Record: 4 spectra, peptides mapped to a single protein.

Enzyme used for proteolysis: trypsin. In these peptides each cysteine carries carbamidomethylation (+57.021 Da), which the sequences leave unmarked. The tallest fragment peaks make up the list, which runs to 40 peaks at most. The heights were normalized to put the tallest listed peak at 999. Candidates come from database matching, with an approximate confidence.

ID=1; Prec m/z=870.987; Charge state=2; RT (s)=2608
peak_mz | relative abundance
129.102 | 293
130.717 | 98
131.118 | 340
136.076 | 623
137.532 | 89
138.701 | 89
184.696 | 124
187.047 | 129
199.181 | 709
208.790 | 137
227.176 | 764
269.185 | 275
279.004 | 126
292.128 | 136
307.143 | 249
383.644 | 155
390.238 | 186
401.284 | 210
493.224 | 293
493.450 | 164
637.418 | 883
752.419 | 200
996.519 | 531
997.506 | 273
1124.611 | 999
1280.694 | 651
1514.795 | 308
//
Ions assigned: 401.284 -> y3, 637.418 -> y5, 996.519 -> y8, 1124.611 -> y9, 1280.694 -> y11, 1514.795 -> y13, 227.176 -> b2, 390.238 -> b3, 199.181 -> a2, 292.128 -> internal YAG, 136.076 -> immonium Y
Proposed peptide: ILYAGVKEDDVHLLR, very high

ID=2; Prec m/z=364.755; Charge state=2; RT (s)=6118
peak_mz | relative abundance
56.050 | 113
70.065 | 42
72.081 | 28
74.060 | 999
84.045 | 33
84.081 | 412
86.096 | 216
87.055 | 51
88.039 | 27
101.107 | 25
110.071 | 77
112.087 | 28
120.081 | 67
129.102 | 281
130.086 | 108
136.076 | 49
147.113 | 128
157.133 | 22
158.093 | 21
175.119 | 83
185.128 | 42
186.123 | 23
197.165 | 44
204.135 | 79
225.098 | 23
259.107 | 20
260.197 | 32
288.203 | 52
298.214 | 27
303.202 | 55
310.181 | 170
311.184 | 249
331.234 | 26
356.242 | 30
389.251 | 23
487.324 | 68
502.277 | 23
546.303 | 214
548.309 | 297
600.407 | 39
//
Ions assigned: 147.113 -> y1, 204.135 -> y2, 303.202 -> y3, 487.324 -> y5, 600.407 -> y6, 129.102 -> y1-H2O, 130.086 -> y1-NH3, 186.123 -> y2-H2O, 101.107 -> a1, 356.242 -> p-NH3^2, 72.081 -> immonium V, 84.081 -> immonium K-NH3, 86.096 -> immonium L/I
Proposed peptide: KIALVGK, very high

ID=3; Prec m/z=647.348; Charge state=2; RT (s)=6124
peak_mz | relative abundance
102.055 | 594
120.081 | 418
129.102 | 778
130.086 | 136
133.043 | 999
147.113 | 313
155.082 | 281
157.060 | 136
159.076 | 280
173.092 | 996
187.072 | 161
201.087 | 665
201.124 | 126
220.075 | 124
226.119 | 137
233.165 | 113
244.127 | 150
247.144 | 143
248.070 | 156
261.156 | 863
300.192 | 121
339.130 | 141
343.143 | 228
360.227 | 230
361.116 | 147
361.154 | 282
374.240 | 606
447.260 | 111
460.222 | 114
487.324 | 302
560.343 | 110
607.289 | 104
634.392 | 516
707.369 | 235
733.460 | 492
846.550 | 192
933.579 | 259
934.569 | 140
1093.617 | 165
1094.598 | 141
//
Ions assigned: 147.113 -> y1, 261.156 -> y2, 374.240 -> y3, 487.324 -> y4, 634.392 -> y5, 733.460 -> y6, 846.550 -> y7, 933.579 -> y8, 1093.617 -> y9, 201.087 -> b2, 361.116 -> b3, 129.102 -> y1-H2O, 130.086 -> y1-NH3, 244.127 -> y2-NH3, 173.092 -> a2, 201.124 -> internal SL, 220.075 -> internal CS-CO, 247.144 -> internal VF, 248.070 -> internal CS, 300.192 -> internal SLV, 343.143 -> internal CSL-H2O, 360.227 -> internal LVF, 361.154 -> internal CSL, 447.260 -> internal SLVF, 460.222 -> internal CSLV, 102.055 -> immonium E, 120.081 -> immonium F, 133.043 -> immonium C(cam)
Proposed peptide: AECSLVFIINK, very high

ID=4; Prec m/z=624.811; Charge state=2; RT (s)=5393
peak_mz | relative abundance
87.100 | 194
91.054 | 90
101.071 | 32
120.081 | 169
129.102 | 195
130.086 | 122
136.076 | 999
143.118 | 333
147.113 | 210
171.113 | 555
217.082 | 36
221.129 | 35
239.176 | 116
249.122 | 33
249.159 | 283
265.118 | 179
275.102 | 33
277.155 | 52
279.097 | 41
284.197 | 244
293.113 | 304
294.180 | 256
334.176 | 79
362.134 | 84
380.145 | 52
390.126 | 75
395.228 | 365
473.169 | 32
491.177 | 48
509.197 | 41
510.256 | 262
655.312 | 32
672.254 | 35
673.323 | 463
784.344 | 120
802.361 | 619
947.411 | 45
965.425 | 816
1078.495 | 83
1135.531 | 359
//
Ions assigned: 147.113 -> y1, 294.180 -> y2, 395.228 -> y3, 510.256 -> y4, 673.323 -> y5, 802.361 -> y6, 965.425 -> y7, 1135.531 -> y9, 171.113 -> b2, 284.197 -> b3, 129.102 -> y1-H2O, 130.086 -> y1-NH3, 277.155 -> y2-NH3, 655.312 -> y5-H2O, 784.344 -> y6-H2O, 947.411 -> y7-H2O, 143.118 -> a2, 217.082 -> internal DT, 221.129 -> internal TF-CO, 249.122 -> internal TF, 265.118 -> internal YE-CO, 275.102 -> internal YE-H2O, 279.097 -> internal YD, 293.113 -> internal YE, 334.176 -> internal GLY, 362.134 -> internal YDT-H2O, 380.145 -> internal YDT, 120.081 -> immonium F, 136.076 -> immonium Y
Proposed peptide: LGLYEYDTFK, very high

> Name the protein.
Cytosol aminopeptidase (pepA, O25294, Helicobacter pylori).

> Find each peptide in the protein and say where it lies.
AECSLVFIINK (16-26), ILYAGVKEDDVHLLR (57-71), LGLYEYDTFK (118-127), KIALVGK (252-258).

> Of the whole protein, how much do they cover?
9% (43 of 496 residues).